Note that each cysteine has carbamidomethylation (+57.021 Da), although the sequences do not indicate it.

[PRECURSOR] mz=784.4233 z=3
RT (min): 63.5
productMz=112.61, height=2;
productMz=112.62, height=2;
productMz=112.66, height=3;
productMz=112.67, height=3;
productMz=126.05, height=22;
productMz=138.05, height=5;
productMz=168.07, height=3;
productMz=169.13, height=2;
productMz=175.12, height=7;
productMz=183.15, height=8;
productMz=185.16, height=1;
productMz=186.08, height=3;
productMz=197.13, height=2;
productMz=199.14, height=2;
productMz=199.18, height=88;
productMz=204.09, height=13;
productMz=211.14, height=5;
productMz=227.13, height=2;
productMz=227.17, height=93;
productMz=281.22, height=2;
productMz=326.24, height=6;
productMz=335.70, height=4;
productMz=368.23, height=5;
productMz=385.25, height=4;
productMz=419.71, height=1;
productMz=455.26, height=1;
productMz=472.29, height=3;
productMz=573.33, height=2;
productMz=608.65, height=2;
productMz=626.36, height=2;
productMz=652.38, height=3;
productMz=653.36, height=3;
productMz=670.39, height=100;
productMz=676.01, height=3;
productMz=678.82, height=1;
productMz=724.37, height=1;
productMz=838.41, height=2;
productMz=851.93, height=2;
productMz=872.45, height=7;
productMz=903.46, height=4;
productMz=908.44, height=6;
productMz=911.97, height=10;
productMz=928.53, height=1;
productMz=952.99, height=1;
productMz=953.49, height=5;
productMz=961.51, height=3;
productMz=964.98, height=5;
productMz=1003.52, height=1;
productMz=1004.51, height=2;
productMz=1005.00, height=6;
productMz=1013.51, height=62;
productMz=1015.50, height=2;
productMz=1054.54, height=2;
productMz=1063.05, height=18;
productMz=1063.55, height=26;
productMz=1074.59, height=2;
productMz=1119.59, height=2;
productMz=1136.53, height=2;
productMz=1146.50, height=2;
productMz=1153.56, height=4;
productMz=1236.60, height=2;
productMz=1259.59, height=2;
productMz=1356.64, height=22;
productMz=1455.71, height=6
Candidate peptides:
#1 IIVPLN[HexNAc]NRENISDPTSPLR 30%
#2 IIVPLNN[HexNAc]RENISDPTSPLR 30%
#3 IIVPLNNREN[HexNAc]ISDPTSPLR 30%
The fragments leave the site open.
Protein match: Immunoglobulin J chain (JCHAIN, P01591)
Protein positions: 62-80
Organism: Homo sapiens
Measured neutral mass: 2350.248 Da
Assigned peaks, taking the likeliest candidate:
productMz=112.61, height=2, id=n/a;
productMz=112.62, height=2, id=n/a;
productMz=112.66, height=3, id=n/a;
productMz=112.67, height=3, id=n/a;
productMz=126.05, height=22, id=n/a;
productMz=138.05, height=5, id=n/a;
productMz=168.07, height=3, id=n/a;
productMz=169.13, height=2, id=internal VP-CO;
productMz=175.12, height=7, id=y(1);
productMz=183.15, height=8, id=internal PL-CO;
productMz=185.16, height=1, id=n/a;
productMz=186.08, height=3, id=n/a;
productMz=197.13, height=2, id=internal VP;
productMz=199.14, height=2, id=n/a;
productMz=199.18, height=88, id=a(2);
productMz=204.09, height=13, id=n/a;
productMz=211.14, height=5, id=internal PL;
productMz=227.13, height=2, id=n/a;
productMz=227.17, height=93, id=b(2);
productMz=281.22, height=2, id=n/a;
productMz=326.24, height=6, id=b(3);
productMz=335.70, height=4, id=y(6)^2+;
productMz=368.23, height=5, id=y(3)-NH3;
productMz=385.25, height=4, id=y(3);
productMz=419.71, height=1, id=n/a;
productMz=455.26, height=1, id=y(4)-NH3;
productMz=472.29, height=3, id=y(4);
productMz=573.33, height=2, id=y(5);
productMz=608.65, height=2, id=n/a;
productMz=626.36, height=2, id=n/a;
productMz=652.38, height=3, id=y(6)-H2O;
productMz=653.36, height=3, id=y(6)-NH3;
productMz=670.39, height=100, id=y(6);
productMz=676.01, height=3, id=y(16)^3+;
productMz=678.82, height=1, id=n/a;
productMz=724.37, height=1, id=n/a;
productMz=838.41, height=2, id=n/a;
productMz=851.93, height=2, id=n/a;
productMz=872.45, height=7, id=y(8);
productMz=903.46, height=4, id=n/a;
productMz=908.44, height=6, id=y(14)^2+;
productMz=911.97, height=10, id=n/a;
productMz=928.53, height=1, id=n/a;
productMz=952.99, height=1, id=n/a;
productMz=953.49, height=5, id=n/a;
productMz=961.51, height=3, id=n/a;
productMz=964.98, height=5, id=y(15)^2+;
productMz=1003.52, height=1, id=n/a;
productMz=1004.51, height=2, id=y(16)-H2O^2+;
productMz=1005.00, height=6, id=y(16)-NH3^2+;
productMz=1013.51, height=62, id=y(16)^2+;
productMz=1015.50, height=2, id=n/a;
productMz=1054.54, height=2, id=y(17)-NH3^2+;
productMz=1063.05, height=18, id=y(17)^2+;
productMz=1063.55, height=26, id=y(17)^2+ isotope;
productMz=1074.59, height=2, id=n/a;
productMz=1119.59, height=2, id=y(18)^2+;
productMz=1136.53, height=2, id=n/a;
productMz=1146.50, height=2, id=n/a;
productMz=1153.56, height=4, id=n/a;
productMz=1236.60, height=2, id=n/a;
productMz=1259.59, height=2, id=n/a;
productMz=1356.64, height=22, id=n/a;
productMz=1455.71, height=6, id=n/a

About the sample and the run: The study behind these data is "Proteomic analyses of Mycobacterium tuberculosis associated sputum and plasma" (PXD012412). Species in the dataset: Mycobacterium tuberculosis and Homo sapiens. Enzyme: trypsin. Measured on Q Exactive (HCD).